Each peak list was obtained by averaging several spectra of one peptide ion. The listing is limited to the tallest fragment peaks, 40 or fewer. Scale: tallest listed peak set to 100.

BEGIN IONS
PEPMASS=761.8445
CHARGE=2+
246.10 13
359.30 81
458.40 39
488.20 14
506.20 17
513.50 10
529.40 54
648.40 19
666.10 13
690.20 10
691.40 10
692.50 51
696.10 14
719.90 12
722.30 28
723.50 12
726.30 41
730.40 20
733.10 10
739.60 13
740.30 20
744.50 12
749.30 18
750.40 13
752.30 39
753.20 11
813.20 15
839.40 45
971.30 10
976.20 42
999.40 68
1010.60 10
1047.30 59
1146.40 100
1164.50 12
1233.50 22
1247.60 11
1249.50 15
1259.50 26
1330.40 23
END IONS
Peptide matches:
1. EC[+57.0215]SFC[+57.0215]FYAVLAR (0.99)
Modified residues: carbamidomethylation on C2 and carbamidomethylation on C5; Monoisotopic mass: 1521.6745 Da; Bond coverage: 9 of 11; Source protein: Probable importin subunit beta-4 (kap123, O60100); Organism: Schizosaccharomyces pombe; Order taken from the database: E1-C2, A11-R12
Annotation:
ion	m/z
y_2+	246.10
y_3+	359.30
y_4+	458.40
b_4-H2O+	506.20
y_5+	529.40
b_5-H2O+	666.10
y_6+	692.50
b_6-H2O+	813.20
y_7+	839.40
b_7-H2O+	976.20
y_8+	999.40
b_8-H2O+	1047.30
y_9+	1146.40
b_9+	1164.50
y_10+	1233.50
a_10+	1249.50
b_10-H2O+	1259.50
b_11-H2O+	1330.40

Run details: Origin (species): Schizosaccharomyces pombe. Fragmentation: CID. Expect fragment mass errors of up to 0.5 m/z.